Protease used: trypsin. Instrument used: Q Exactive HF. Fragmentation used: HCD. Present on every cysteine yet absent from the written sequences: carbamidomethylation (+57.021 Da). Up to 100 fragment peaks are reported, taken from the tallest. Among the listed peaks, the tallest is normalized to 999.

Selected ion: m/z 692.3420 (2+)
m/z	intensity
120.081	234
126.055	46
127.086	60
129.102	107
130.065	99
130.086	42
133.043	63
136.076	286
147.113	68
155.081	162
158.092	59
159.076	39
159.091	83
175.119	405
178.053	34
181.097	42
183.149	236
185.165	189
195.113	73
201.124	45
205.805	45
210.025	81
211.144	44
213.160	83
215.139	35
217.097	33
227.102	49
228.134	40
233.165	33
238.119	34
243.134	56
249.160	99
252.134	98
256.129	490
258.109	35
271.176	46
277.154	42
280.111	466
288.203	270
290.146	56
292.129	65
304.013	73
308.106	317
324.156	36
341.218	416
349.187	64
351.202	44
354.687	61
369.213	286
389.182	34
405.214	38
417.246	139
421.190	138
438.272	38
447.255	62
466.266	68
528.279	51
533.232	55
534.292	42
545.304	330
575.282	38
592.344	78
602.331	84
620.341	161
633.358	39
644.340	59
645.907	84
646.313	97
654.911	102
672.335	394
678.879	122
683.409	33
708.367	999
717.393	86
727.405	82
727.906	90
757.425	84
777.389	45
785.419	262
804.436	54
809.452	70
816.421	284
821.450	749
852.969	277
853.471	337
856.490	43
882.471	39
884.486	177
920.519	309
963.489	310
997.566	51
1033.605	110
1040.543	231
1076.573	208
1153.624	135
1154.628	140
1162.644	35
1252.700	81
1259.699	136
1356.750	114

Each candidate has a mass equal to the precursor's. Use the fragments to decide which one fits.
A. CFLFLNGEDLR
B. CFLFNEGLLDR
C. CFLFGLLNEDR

C
For the b and y ions, the match counts are 7 for A, 7 for B and 9 for C.

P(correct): 0.99
Peak annotations:
mz,ion
175.119,y(1) +R
290.146,y(2) +D
533.232,y(4) +NE
646.313,y(5) +L
816.421,y(7) +GL
963.489,y(8) +F
1076.573,y(9) +L
308.106,b(2) +CF
421.190,b(3) +L
158.092,y(1)-17
133.043,a(1)
280.111,a(2)
120.081,imm(F)
Further peaks fit a co-eluting peptide: TGPLPPGPPPEIVIYQELR [z=3] - b(2) 159.076, b(3) 256.129, y(2) 288.203, b(4) 369.213, y(3) 417.246, b(5) 466.266, y(4) 545.304, b(7) 620.341, y(5) 708.367, b(8) 717.393, y(6) 821.450, y(7) 920.519, y(8) 1033.605, b(11) 1040.543, b(12) 1153.624, y(9) 1162.644, b(13) 1252.700, y(10) 1259.699, y(11) 1356.750